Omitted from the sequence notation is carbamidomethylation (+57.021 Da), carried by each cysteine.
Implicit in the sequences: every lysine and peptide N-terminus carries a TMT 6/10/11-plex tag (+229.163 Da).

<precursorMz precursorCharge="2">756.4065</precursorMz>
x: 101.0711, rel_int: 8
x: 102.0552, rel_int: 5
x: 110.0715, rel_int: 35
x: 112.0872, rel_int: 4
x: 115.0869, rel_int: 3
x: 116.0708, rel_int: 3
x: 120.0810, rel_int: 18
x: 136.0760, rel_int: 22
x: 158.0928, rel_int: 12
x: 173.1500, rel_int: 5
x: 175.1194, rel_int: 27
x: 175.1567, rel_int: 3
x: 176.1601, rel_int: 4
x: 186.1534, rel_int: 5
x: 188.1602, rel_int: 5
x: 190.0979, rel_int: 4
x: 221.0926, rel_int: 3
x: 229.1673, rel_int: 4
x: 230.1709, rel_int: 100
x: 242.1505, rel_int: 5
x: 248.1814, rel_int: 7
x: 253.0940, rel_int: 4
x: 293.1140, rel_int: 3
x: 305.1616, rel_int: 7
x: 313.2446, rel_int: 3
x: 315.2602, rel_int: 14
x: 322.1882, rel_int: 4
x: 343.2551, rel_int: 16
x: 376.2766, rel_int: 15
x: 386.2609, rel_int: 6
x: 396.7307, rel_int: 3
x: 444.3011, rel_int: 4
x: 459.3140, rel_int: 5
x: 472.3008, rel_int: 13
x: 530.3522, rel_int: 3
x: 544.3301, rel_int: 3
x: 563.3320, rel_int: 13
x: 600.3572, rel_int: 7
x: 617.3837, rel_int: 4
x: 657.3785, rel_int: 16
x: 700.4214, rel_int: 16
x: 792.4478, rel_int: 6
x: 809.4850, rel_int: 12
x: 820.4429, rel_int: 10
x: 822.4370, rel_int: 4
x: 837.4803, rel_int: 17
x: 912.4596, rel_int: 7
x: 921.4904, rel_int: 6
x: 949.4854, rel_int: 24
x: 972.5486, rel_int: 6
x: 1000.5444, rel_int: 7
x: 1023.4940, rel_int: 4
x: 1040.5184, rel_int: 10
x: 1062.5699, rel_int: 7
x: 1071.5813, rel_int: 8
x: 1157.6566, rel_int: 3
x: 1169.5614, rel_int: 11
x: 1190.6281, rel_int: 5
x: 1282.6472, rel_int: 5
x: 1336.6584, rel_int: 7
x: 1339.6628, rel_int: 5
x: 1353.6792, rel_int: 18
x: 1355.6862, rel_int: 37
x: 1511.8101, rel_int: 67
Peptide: LEQGYELQFR (0.99)
PTMs: only the fixed ones
Molecular formula: C66[13C]4H107N16[15N]O20
Mass error: +0.1 ppm
Share of listed intensity explained: 62%
Backbone bonds with an ion: 9 of 9
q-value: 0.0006
Source protein: Glycogen debranching enzyme (AGL, P35573)
Protein positions: 25-34
Observed mass: 1510.798 Da
Residues whose order the peaks leave open: none
Identified fragments: {"230.17": "cleaved tag", "1511.81": "precursor+", "175.12": "y1+", "949.49": "b6+", "136.08": "imm. Y", "120.08": "imm. F", "657.38": "b4+", "343.26": "b1+", "315.26": "a1+", "563.33": "y4+", "472.30": "b2+", "158.09": "y1-NH3+", "1169.56": "y9+", "820.44": "b5+", "1040.52": "y8+", "101.07": "imm. Q", "912.46": "y7+", "305.16": "y2-NH3+", "1062.57": "b7+", "600.36": "b3+", "792.45": "a5+", "921.49": "a6+", "102.06": "imm. E", "1190.63": "b8+", "444.30": "a2+", "322.19": "y2+", "112.09": "imm. R-NH3", "1023.49": "y8-NH3+"}

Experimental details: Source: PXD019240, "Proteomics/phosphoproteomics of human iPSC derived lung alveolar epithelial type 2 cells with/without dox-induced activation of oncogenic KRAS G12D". Organism: Homo sapiens. The sample: strain: iPSC line with NKX2-1 GFP and SFTPC tdTomato reporters; material: iPSC-derived alveolar epithelial type 2 cells; genotype: doxycycline-inducible KRAS G12D in AAVS1; extract: whole proteome; tmt mix: doxycycline vs vehicle. Digestion: trypsin. The measurements were made on Q Exactive HF-X. The software merged each recognised isotope cluster into one peak at charge 1.